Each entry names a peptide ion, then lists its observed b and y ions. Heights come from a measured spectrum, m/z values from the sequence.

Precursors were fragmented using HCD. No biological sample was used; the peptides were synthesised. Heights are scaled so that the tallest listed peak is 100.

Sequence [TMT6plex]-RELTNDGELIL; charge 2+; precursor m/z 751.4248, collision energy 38
132.102   2 y1
245.186   6 y2
386.271   2 b1
422.248   2 b5 2+
479.761   38 b6 2+
508.272   12 b7 2+
515.314   2 b2
572.793   100 b8 2+
628.398   1 b3
629.335   29 b9 2+
685.878   4 b10 2+
843.489   1 b5
958.516   6 b6
1015.537   2 b7
1116.578   7 y10
1144.580   22 b8
1257.664   6 b9

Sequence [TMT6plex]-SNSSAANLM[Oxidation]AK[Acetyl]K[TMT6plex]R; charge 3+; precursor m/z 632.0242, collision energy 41
175.119   100 y1
266.692   9 y2 2+
317.202   41 b1
351.745   17 y3 2+
387.263   50 y4 2+
431.245   27 b2
518.277   25 b3
532.377   9 y2
574.345   2 y7 2+
605.309   51 b4
676.346   73 b5
702.482   8 y3
747.383   59 b6
789.435   2 y12 2+
861.426   79 b7
974.510   12 b8

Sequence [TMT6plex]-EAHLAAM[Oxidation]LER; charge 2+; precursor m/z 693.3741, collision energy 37
175.119   100 y1
304.162   7 y2
359.213   73 b1
376.219   50 b5 2+
411.737   54 b6 2+
417.246   13 y3
430.250   55 b2
485.255   33 b7 2+
541.797   2 b8 2+
567.309   87 b3
635.318   4 y5
680.393   47 b4
706.355   8 y6
751.430   43 b5
819.439   7 y7
822.467   34 b6
956.498   5 y8
969.503   4 b7
1027.535   5 y9

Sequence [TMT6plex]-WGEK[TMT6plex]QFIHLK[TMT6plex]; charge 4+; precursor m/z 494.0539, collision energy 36
313.713   30 y3 2+
370.255   1 y4 2+
376.276   61 y1
416.250   4 b1
473.271   6 b2
480.289   44 b4 2+
489.360   81 y2
495.619   4 b8 3+
519.989   2 y9 3+
544.319   95 b5 2+
602.314   5 b3
617.853   100 b6 2+
626.419   47 y3
674.395   51 b7 2+
739.503   5 y4
742.924   4 b8 2+
779.479   1 y9 2+
886.571   1 y5
1234.698   1 b6

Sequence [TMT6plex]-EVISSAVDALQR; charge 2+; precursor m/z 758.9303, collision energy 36
175.119   26 y1
303.178   3 y2
359.213   49 b1
416.262   3 y3
458.281   47 b2
487.299   100 y4
571.365   30 b3
602.326   5 y5
658.397   15 b4
701.394   4 y6
745.429   16 b5
772.431   6 y7
816.466   33 b6
859.463   12 y8
915.535   14 b7
946.495   41 y9
1030.562   60 b8
1059.579   36 y10
1101.599   26 b9
1158.648   34 y11
1214.683   9 b10
1342.742   9 b11

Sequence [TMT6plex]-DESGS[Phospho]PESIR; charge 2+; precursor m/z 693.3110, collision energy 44
175.119   100 y1
288.203   12 y2
345.197   38 b1
375.235   34 y3
474.240   35 b2
561.272   21 b3
601.330   53 y5
618.293   20 b4

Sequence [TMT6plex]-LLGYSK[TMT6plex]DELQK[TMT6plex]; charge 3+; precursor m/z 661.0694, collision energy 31
343.254   72 b1
376.276   33 y1
456.338   36 b2
504.334   24 y2
513.360   13 b3
560.860   17 b6 2+
609.877   11 y6 2+
617.418   31 y3
618.374   100 b7 2+
653.393   21 y7 2+
676.423   10 b4
682.895   41 b8 2+
734.924   14 y8 2+
739.437   24 b9 2+
746.461   56 y4
763.435   71 y9 2+
803.466   22 b10 2+
819.977   87 y10 2+
861.488   15 y5
1235.740   4 b7
1364.783   2 b8

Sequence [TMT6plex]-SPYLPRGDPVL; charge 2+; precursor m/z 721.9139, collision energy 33
317.202   18 b1
328.223   3 y3
472.282   3 b6 2+
558.306   100 b8 2+
577.318   2 b3
656.373   4 y6
690.402   9 b4
753.425   2 y7
1126.625   9 y10

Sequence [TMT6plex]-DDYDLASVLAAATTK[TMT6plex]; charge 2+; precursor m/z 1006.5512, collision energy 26
345.197   25 b1
376.276   38 y1
460.224   78 b2
477.323   28 y2
578.371   47 y3
623.287   17 b3
649.408   51 y4
720.445   58 y5
738.314   100 b4
791.482   60 y6
851.398   32 b5
904.567   65 y7
922.436   47 b6
1003.635   17 y8
1009.468   24 b7
1108.536   28 b8
1161.704   21 y10
1221.620   24 b9
1274.788   40 y11
1292.657   22 b10
1363.694   14 b11
1389.815   6 y12
1434.731   9 b12
1552.878   8 y13

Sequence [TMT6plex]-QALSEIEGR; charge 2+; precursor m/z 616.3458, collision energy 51
175.119   63 y1
232.140   97 y2
358.229   100 b1
361.183   11 y3
429.266   90 b2
474.267   19 y4
542.350   48 b3
603.310   5 y5
629.382   46 b4
690.342   5 y6
758.425   22 b5
803.426   4 y7
874.463   4 y8

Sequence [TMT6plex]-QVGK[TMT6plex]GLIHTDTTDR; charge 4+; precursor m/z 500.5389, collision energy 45
175.119   71 y1
290.146   6 y2
358.229   41 b1
391.194   8 y3
423.191   2 y7 2+
436.292   23 b4 2+
457.297   14 b2
464.803   100 b5 2+
492.241   52 y4
514.319   7 b3
521.345   75 b6 2+
577.887   17 b7 2+
607.268   20 y5
708.316   29 y6
754.453   1 b10 2+
845.375   9 y7
871.577   1 b4
928.598   2 b5
958.459   2 y8
1041.682   2 b6
1128.564   1 y10

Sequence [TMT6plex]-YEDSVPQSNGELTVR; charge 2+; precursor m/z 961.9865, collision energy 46
175.119   46 y1
274.187   8 y2
375.235   5 y3
393.234   24 b1
488.319   12 y4
522.276   21 b2
617.362   2 y5
637.303   100 b3
674.383   4 y6
724.335   49 b4
788.426   2 y7
823.404   17 b5
875.458   3 y8
1048.515   1 b7
1100.569   7 y10
1199.638   1 y11
1286.670   4 y12

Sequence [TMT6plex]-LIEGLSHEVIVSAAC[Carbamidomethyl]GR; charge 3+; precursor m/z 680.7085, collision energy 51
175.119   27 y1
232.140   8 y2
343.254   92 b1
392.171   5 y3
456.338   48 b2
463.208   5 y4
490.292   3 b7 2+
534.245   7 y5
554.814   5 b8 2+
585.381   52 b3
621.277   13 y6
642.402   100 b4
720.346   12 y7
755.486   46 b5
833.430   9 y8
842.518   41 b6
932.498   5 y9
933.503   3 b16 2+
1061.541   3 y10

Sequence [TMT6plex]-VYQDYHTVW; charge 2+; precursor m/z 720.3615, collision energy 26
205.097   6 y1
304.166   3 y2
329.239   3 b1
492.302   2 b2
518.258   53 b6 2+
542.272   5 y4
568.782   100 b7 2+
618.317   40 b8 2+
620.361   3 b3
705.336   8 y5
735.387   56 b4
898.451   48 b5
1035.510   12 b6
1111.484   1 y8
1136.557   3 b7